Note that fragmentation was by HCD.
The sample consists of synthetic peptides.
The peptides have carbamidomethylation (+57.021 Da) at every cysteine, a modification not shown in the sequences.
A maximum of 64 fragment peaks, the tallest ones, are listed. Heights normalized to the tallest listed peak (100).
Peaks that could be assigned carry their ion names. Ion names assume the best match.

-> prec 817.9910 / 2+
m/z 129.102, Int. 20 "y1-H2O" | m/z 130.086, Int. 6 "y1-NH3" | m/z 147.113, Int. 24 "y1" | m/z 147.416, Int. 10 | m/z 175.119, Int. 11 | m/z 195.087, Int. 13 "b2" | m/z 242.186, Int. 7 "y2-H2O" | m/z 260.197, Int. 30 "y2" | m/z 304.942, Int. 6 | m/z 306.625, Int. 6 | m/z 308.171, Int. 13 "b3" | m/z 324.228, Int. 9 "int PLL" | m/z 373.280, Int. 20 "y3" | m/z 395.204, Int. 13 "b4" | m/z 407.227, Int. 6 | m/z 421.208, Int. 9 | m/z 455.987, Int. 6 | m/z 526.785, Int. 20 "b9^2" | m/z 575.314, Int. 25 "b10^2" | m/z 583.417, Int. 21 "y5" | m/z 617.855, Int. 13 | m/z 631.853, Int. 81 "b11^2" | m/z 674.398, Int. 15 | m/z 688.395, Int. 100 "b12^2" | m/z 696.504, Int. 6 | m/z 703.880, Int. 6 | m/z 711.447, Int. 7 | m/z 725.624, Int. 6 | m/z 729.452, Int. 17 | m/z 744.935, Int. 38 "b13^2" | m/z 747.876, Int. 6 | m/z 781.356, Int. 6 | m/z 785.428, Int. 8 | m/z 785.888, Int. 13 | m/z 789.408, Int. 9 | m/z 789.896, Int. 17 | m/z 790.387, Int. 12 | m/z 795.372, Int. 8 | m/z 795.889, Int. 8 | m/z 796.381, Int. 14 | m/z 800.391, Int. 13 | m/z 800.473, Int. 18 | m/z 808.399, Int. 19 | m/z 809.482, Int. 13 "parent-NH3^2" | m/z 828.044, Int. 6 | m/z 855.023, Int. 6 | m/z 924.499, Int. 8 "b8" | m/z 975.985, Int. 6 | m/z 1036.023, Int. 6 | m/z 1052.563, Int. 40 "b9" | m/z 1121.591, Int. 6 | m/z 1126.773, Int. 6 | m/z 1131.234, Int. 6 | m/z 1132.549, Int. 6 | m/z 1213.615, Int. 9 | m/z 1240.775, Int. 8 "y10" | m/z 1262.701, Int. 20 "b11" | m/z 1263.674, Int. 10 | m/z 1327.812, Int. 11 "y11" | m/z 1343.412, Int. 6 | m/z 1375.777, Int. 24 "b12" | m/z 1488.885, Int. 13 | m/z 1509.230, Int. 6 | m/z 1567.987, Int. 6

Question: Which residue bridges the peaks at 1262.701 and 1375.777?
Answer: A gap of 113.076 fits leucine or isoleucine (L/I), residue mass 113.084.

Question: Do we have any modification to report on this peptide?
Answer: Nope.

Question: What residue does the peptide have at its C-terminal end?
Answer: K = lysine.

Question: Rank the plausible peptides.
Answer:
1) GHLSPRYIQPLLLK [0.98]

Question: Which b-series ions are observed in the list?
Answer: b2, b3, b4, b8, b9, b10, b11, b12 and b13.

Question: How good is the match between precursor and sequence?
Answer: Theory gives m/z 817.9907; the error is then +0.4 ppm.

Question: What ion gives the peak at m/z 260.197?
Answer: m/z 260.197 is assigned as y2, that is, the last 2 residues (LK), charge 1+.

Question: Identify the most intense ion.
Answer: At m/z 688.395 the ion is b12^2, which denotes the first 12 residues (GHLSPRYIQPLL), charge 2+.